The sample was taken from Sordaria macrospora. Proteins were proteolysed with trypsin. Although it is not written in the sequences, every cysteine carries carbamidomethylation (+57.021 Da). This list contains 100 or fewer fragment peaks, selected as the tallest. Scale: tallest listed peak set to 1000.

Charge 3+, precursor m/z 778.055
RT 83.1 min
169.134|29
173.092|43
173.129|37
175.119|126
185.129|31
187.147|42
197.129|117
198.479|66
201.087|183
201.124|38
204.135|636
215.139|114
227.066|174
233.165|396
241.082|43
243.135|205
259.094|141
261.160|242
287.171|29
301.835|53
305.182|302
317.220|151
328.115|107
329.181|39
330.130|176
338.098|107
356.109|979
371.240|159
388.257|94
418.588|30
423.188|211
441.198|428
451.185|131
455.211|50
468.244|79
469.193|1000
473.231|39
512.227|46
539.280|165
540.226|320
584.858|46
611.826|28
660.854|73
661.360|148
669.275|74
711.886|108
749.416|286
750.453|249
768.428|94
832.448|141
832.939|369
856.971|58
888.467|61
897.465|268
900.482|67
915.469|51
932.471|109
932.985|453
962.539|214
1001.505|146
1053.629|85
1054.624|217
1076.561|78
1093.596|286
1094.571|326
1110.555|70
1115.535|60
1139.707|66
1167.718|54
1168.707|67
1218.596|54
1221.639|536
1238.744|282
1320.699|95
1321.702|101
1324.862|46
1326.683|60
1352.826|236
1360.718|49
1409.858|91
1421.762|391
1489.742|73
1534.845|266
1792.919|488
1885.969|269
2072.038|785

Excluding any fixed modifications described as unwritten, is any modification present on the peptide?
Yes, the peptide carries cyclisation to pyroglutamate on the N-terminus.

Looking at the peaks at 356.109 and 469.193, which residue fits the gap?
The distance between the peaks is 113.084, which fits the residue mass of leucine or isoleucine (L/I), 113.084.

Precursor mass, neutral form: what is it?
M = (m/z − 1.00728) × 3 = 2331.143 Da.

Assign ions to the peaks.
y2+ +GK = 204.135; y3+ +T = 305.182; y4+ +Y = 468.244; y5+ +A = 539.280; y7+ +PI = 749.416; y9+ +GR = 962.539; y10+ +M = 1093.596; y11+ +Q = 1221.639; y12+ +V = 1320.699; y12++ = 660.854; y13+ +T = 1421.762; y14+ +L = 1534.845; y15++ +E = 832.448; y16+ +E = 1792.919; y17++ +A = 932.471; b2+ +(pyro)-QD = 227.066; b3+ +E = 356.109; b4+ +L = 469.193; b5+ +A = 540.226; b6+ +E = 669.275; y3-H2O+ = 287.171; y10-NH3+ = 1076.561; y16-NH3++ = 888.467; b3-H2O+ = 338.098; b4-H2O+ = 451.185; a3+ = 328.115; a4+ = 441.198; internal AE-CO = 173.092; internal TV-CO = 173.129; internal LA = 185.129; internal LT-H2O = 197.129; internal AE = 201.087; internal TV = 201.124; internal LT = 215.139; internal EE-H2O = 241.082; internal EL = 243.135; internal EE = 259.094; internal TVQ = 329.181; internal AEE = 330.130; internal QMGR = 473.231; y12+ iso1 = 1321.702

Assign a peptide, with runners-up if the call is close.
(pyro)-QDELAEELTVQMGRPIAYTGK 0.99